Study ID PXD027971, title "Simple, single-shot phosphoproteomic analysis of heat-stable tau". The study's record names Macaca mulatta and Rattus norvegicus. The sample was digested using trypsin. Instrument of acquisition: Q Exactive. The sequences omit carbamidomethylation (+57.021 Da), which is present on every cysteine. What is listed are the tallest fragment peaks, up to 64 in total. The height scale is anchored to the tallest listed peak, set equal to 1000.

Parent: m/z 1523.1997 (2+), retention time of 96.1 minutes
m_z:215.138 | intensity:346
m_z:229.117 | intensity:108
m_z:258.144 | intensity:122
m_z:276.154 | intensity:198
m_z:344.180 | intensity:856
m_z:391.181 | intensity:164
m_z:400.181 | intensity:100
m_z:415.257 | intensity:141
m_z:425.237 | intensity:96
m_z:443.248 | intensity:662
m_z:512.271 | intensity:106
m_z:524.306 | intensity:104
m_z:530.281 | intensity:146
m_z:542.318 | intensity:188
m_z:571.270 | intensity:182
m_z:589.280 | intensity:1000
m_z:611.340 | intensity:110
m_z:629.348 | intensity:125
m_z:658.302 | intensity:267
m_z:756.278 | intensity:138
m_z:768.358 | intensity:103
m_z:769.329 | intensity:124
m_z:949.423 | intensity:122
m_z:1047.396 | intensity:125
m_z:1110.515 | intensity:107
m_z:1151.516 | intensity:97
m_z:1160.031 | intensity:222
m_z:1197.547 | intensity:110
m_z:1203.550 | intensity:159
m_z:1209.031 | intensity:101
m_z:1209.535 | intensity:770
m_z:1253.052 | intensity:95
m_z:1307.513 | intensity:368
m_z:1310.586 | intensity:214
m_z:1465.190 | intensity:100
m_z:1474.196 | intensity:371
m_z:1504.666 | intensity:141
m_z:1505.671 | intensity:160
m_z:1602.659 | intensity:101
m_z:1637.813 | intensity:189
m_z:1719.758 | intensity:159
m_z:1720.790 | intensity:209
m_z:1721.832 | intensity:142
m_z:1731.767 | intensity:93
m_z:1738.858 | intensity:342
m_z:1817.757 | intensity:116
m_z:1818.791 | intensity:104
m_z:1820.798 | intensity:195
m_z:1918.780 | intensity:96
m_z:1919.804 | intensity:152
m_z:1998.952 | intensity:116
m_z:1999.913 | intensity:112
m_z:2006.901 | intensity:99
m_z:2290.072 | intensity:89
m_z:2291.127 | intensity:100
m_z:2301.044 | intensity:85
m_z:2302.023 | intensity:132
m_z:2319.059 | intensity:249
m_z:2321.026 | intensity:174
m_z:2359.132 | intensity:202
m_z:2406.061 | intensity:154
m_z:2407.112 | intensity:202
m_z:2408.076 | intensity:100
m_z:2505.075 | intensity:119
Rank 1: TLEVVSPSQSVTGSAGHTPYYQS(ph)PTDEK 90%
PTMs: phosphorylation on S23 | Monoisotopic mass: 3044.3652 Da | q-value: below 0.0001 | Order not fixed by the main ion series: T1-L2, P7-V11, T12-H17, P19-Y20, Y21-Q22, P24-T25, E27-K28
Assigned peaks:
m_z:215.138 | intensity:346 | assignment:b2
m_z:229.117 | intensity:108 | assignment:EV internal
m_z:258.144 | intensity:122 | assignment:y2-18
m_z:276.154 | intensity:198 | assignment:y2
m_z:344.180 | intensity:856 | assignment:b3
m_z:391.181 | intensity:164 | assignment:y3
m_z:400.181 | intensity:100 | assignment:SPSQ internal
m_z:415.257 | intensity:141 | assignment:a4
m_z:425.237 | intensity:96 | assignment:b4-18
m_z:443.248 | intensity:662 | assignment:b4
m_z:512.271 | intensity:106 | assignment:none
m_z:524.306 | intensity:104 | assignment:b5-18
m_z:530.281 | intensity:146 | assignment:none
m_z:542.318 | intensity:188 | assignment:b5
m_z:571.270 | intensity:182 | assignment:y5-18
m_z:589.280 | intensity:1000 | assignment:y5
m_z:611.340 | intensity:110 | assignment:b6-18
m_z:629.348 | intensity:125 | assignment:b6
m_z:658.302 | intensity:267 | assignment:y6-98
m_z:756.278 | intensity:138 | assignment:y6
m_z:768.358 | intensity:103 | assignment:none
m_z:769.329 | intensity:124 | assignment:none
m_z:949.423 | intensity:122 | assignment:y8-98
m_z:1047.396 | intensity:125 | assignment:y8
m_z:1110.515 | intensity:107 | assignment:none
m_z:1151.516 | intensity:97 | assignment:none
m_z:1160.031 | intensity:222 | assignment:y22-98^2+
m_z:1197.547 | intensity:110 | assignment:none
m_z:1203.550 | intensity:159 | assignment:y23-98^2+
m_z:1209.031 | intensity:101 | assignment:none
m_z:1209.535 | intensity:770 | assignment:y10-98
m_z:1253.052 | intensity:95 | assignment:none
m_z:1307.513 | intensity:368 | assignment:y10
m_z:1310.586 | intensity:214 | assignment:y11-98
m_z:1465.190 | intensity:100 | assignment:none
m_z:1474.196 | intensity:371 | assignment:precursor-98^2+
m_z:1504.666 | intensity:141 | assignment:y13-98
m_z:1505.671 | intensity:160 | assignment:y13-98 isotope
m_z:1602.659 | intensity:101 | assignment:none
m_z:1637.813 | intensity:189 | assignment:b17
m_z:1719.758 | intensity:159 | assignment:y16-98
m_z:1720.790 | intensity:209 | assignment:none
m_z:1721.832 | intensity:142 | assignment:b18-17
m_z:1731.767 | intensity:93 | assignment:none
m_z:1738.858 | intensity:342 | assignment:b18
m_z:1817.757 | intensity:116 | assignment:none
m_z:1818.791 | intensity:104 | assignment:none
m_z:1820.798 | intensity:195 | assignment:y17-98
m_z:1918.780 | intensity:96 | assignment:y17
m_z:1919.804 | intensity:152 | assignment:none
m_z:1998.952 | intensity:116 | assignment:b20
m_z:1999.913 | intensity:112 | assignment:none
m_z:2006.901 | intensity:99 | assignment:y19-98
m_z:2290.072 | intensity:89 | assignment:b22
m_z:2291.127 | intensity:100 | assignment:none
m_z:2301.044 | intensity:85 | assignment:none
m_z:2302.023 | intensity:132 | assignment:none
m_z:2319.059 | intensity:249 | assignment:y22-98
m_z:2321.026 | intensity:174 | assignment:none
m_z:2359.132 | intensity:202 | assignment:none
m_z:2406.061 | intensity:154 | assignment:y23-98
m_z:2407.112 | intensity:202 | assignment:none
m_z:2408.076 | intensity:100 | assignment:none
m_z:2505.075 | intensity:119 | assignment:none